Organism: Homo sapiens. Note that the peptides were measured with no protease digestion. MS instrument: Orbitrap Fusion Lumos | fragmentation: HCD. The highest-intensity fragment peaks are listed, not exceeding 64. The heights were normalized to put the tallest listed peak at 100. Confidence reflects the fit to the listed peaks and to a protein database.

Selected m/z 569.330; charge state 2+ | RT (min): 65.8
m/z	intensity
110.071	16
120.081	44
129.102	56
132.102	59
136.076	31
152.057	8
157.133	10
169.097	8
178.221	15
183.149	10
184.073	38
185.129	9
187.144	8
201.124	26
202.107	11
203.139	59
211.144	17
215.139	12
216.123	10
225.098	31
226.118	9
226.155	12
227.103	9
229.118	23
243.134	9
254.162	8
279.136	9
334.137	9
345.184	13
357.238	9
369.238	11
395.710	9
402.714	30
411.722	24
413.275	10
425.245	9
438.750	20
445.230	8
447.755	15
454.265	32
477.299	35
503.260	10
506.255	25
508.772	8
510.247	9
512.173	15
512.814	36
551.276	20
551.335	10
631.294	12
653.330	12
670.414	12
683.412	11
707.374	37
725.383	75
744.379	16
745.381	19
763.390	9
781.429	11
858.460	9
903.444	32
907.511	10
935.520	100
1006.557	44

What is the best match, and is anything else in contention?
1. KPLDPSSPLAL (99%)

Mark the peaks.
| m/z | ion |
|---|---|
| 132.102 | y1 |
| 203.139 | y2 |
| 413.275 | y4 |
| 226.155 | b2 |
| 454.265 | b4 |
| 725.383 | b7 |
| 411.722 | b8++ |
| 935.520 | b9 |
| 1006.557 | b10 |
| 185.129 | y2-H2O |
| 707.374 | b7-H2O |
| 402.714 | b8-H2O++ |

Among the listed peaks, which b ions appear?
b2, b4, b7, b8, b9 and b10.

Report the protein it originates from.
SH3 and multiple ankyrin repeat domains protein 3 (SHANK3, Q9BYB0), residues 1175 to 1185.